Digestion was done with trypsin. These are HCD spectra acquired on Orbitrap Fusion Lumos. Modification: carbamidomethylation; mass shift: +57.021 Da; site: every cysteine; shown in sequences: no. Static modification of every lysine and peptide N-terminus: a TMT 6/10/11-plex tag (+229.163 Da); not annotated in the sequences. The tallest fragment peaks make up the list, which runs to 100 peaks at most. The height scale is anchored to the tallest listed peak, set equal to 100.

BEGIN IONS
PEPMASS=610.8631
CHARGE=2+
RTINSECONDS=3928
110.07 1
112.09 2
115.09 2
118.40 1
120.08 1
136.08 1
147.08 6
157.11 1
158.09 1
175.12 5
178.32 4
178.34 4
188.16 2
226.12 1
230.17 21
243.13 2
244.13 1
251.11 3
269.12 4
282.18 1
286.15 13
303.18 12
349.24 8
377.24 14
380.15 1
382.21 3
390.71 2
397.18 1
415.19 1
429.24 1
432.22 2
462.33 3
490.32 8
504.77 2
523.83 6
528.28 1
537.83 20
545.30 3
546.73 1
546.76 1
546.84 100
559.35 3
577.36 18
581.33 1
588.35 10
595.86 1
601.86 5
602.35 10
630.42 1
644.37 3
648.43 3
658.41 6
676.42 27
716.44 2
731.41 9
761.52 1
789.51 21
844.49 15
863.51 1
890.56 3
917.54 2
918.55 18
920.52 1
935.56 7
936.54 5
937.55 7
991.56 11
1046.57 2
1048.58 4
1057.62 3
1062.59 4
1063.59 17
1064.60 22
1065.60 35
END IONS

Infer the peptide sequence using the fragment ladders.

The precursor ion (m/z 610.8631, charge 2+) has a neutral mass of 1219.712 Da.

Start at 19.018 (water plus a proton) and follow the y series from the C-terminus:
y1 147.08: +128.06 = Q
y2 303.18: +156.10 = R
y3 432.22: +129.04 = E
y4 545.30: +113.08 = L/I
y5 644.37: +99.07 = V
y6 731.41: +87.04 = S
y7 844.49: +113.08 = L/I
Last y ion to MH+: 376.23 = F with the terminal +229.16

b series, N-terminal end first, starting from the mass of a proton (1.007):
b1 377.24: +376.23 = F with the terminal +229.16
b2 490.32: +113.08 = L/I
b3 577.36: +87.04 = S
b4 676.42: +99.06 = V
b5 789.51: +113.09 = L/I
b6 918.55: +129.04 = E
Gap from the last b ion to MH+ - H2O: 284.16 = a gap consistent with Q + R

FLSVLERQ is the matched peptide, and its calculated mass is 1219.713 Da. These steps cannot tell L from I.

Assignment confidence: 0.99
What each peak is: imm. R-NH3 = 112.09, imm. F = 120.08, y1 = 147.08, whole tag = 230.17, internal LE = 243.13, y2-NH3 = 286.15, y2 = 303.18, a1 = 349.24, b1 = 377.24, y3-NH3 = 415.19, internal SVLE = 429.24, y3 = 432.22, a2 = 462.33, b2 = 490.32, y4-NH3 = 528.28, b7²⁺ = 537.83, y4 = 545.30, b3-H2O = 559.35, b3 = 577.36, parent-H2O²⁺ = 601.86, parent-NH3²⁺ = 602.35, y5 = 644.37, a4 = 648.43, b4-H2O = 658.41, b4 = 676.42, y6 = 731.41, b5 = 789.51, y7 = 844.49, a6 = 890.56, b6 = 918.55, b7-NH3 = 1057.62